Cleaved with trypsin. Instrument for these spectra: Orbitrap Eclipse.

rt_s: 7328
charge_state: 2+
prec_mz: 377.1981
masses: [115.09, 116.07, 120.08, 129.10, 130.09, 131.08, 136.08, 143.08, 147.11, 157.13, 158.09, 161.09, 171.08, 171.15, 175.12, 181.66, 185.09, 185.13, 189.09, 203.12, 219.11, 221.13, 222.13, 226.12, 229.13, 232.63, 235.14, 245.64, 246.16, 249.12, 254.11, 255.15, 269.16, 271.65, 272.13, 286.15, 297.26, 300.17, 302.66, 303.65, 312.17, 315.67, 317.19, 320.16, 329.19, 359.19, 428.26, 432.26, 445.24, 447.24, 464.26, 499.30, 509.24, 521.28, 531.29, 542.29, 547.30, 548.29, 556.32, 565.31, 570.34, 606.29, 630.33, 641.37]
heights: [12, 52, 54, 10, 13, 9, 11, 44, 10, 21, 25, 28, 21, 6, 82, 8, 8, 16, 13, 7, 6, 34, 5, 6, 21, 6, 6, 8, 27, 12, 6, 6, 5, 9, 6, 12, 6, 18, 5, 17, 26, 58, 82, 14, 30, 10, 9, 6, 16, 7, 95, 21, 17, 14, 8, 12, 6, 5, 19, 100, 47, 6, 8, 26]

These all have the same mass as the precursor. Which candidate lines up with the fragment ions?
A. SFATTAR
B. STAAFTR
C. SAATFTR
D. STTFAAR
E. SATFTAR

Best fit: D

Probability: 0.99
Ion assignments:
115.09: AA-CO internal
120.08: immonium F
143.08: AA internal
158.09: y1-NH3
161.09: a2
171.08: b2-H2O
175.12: y1
189.09: b2
219.11: FA internal
221.13: TF-CO internal
229.13: y2-NH3
232.63: y4²⁺
246.16: y2
249.12: TF internal
272.13: b3-H2O
300.17: y3-NH3
317.19: y3
320.16: TFA internal
447.24: y4-NH3
464.26: y4
547.30: y5-H2O
548.29: y5-NH3
565.31: y5
Likely co-fragmented peptide: LAAAVPGR, 2+, precursor 377.73. Ions: b2 185.13, y3 329.19, y4 428.26, y5 499.30, y6 570.34, y7 641.37